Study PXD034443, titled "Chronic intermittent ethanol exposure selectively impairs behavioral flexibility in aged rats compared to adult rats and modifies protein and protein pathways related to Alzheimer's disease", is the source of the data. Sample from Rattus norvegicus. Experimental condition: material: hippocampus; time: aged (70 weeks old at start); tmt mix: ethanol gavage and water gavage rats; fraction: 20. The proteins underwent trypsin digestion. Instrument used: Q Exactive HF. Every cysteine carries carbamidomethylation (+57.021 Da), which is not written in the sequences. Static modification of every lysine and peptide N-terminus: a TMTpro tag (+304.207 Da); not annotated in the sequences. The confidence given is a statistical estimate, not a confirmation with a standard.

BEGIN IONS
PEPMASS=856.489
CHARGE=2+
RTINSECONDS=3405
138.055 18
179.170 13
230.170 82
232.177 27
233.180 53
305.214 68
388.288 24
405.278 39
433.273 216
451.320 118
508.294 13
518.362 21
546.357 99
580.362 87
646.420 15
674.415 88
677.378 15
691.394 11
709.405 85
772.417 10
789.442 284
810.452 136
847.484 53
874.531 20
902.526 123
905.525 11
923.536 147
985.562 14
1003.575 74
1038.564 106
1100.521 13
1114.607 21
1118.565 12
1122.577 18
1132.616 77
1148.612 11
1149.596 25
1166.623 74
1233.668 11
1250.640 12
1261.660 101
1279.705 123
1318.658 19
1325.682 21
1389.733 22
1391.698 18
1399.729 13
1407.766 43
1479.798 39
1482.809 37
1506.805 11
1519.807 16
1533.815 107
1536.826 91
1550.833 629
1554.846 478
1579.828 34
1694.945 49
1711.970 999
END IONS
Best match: QLQDLTEEK
How sure: 99%
Other possibilities: none found
Mods: only the fixed ones
Precursor neutral mass: 1710.963 Da
Stretches of unproven order: none
Fragment annotation:
* 305.214 = intact tag
* 405.278 = a1
* 433.273 = b1
* 451.320 = y1
* 518.362 = a2
* 546.357 = b2
* 580.362 = y2
* 646.420 = a3
* 674.415 = b3
* 691.394 = y3-H2O
* 709.405 = y3
* 772.417 = b4-NH3
* 789.442 = b4
* 810.452 = y4
* 847.484 = parent-H2O++
* 874.531 = a5
* 902.526 = b5
* 905.525 = y5-H2O
* 923.536 = y5
* 985.562 = b6-H2O
* 1003.575 = b6
* 1038.564 = y6
* 1114.607 = b7-H2O
* 1132.616 = b7
* 1148.612 = y7-H2O
* 1149.596 = y7-NH3
* 1166.623 = y7
* 1233.668 = a8
* 1261.660 = b8
* 1279.705 = y8
* 1711.970 = parent